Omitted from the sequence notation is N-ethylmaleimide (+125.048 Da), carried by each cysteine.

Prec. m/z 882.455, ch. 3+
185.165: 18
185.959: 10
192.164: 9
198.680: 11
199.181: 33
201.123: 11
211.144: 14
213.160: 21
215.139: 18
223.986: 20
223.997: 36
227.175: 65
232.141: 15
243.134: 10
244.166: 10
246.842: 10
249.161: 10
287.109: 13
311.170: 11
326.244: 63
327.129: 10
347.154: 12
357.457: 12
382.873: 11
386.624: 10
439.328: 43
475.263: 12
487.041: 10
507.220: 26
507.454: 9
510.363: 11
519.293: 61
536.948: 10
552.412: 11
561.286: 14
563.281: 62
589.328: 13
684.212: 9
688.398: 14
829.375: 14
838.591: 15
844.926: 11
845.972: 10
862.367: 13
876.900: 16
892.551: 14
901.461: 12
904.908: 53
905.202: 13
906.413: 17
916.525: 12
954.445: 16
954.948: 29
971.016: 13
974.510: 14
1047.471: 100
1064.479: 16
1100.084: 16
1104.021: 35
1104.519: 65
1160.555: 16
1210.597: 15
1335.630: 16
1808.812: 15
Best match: LIVLLGEVGGTEEYDVCAALKDGR
Conf.: good, 90%
Formula: C116H189N29O39S | Explained intensity: 44% | Cleavages seen: 9 of 23 | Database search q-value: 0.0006 | Measured neutral mass: 2644.343 Da
Fragment annotation:
| m/z | ion |
|---|---|
| 232.141 | y2 +GR |
| 475.263 | y4 +KD |
| 1335.630 | y11 |
| 1808.812 | y16 |
| 904.908 | y16++ |
| 954.445 | y17++ +V |
| 1047.471 | y19++ +GE |
| 1104.021 | y20++ +L |
| 1160.555 | y21++ +L |
| 227.175 | b2 +LI |
| 326.244 | b3 +V |
| 439.328 | b4 +L |
| 552.412 | b5 +L |
| 199.181 | a2 |
| 954.948 | y17++ isotope |
| 1104.519 | y20++ isotope |

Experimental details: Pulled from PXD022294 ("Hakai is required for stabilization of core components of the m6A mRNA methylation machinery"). The sample material stems from Drosophila melanogaster. Sample conditions: strain: S2R+; material: cells; genotype: control knockdown (lacZ dsRNA). Cleaved with trypsin. Instrument: Q Exactive Plus; fragmentation: HCD.